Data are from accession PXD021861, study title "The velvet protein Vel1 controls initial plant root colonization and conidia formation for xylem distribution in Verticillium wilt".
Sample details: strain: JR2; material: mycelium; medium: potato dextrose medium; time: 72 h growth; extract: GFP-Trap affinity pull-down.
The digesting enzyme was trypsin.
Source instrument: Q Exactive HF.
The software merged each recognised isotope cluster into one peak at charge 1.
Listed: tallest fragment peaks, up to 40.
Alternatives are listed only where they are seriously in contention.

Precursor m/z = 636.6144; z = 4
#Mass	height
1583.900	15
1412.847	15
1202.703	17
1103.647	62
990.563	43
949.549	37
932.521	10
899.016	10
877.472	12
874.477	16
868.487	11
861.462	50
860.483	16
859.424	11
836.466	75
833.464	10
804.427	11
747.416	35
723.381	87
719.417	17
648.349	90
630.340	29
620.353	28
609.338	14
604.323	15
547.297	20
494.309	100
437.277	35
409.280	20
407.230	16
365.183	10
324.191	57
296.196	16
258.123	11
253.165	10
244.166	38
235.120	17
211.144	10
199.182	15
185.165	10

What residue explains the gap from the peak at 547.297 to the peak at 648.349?
Measured gap 101.052 versus residue mass 101.048: a match to threonine (T).

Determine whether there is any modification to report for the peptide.
Nope.

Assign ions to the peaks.
211.144 internal PL; 244.166 y2; 253.165 b2-NH3; 407.230 y3; 547.297 b4; 620.353 a5; 630.340 b5-H2O; 648.349 b5; 719.417 a6; 747.416 b6; 804.427 b7; 833.464 a8; 861.462 b8; 877.472 y7; 899.016 y17²⁺; 990.563 y8; 1103.647 y9; 1202.703 y10; 1412.847 y12; 1583.900 y14

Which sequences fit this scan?
1. IRYNTVGGVNGPLVILENVKYPK	99%

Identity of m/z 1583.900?
You are looking at y14 at m/z 1583.900, which corresponds to the last 14 residues (NGPLVILENVKYPK), charge 1+.

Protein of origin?
Vacuolar proton pump subunit B (BJF96_g7959, A0A2J8ER40), residues 16 to 38.

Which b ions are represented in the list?
b4, b5, b6, b7 and b8.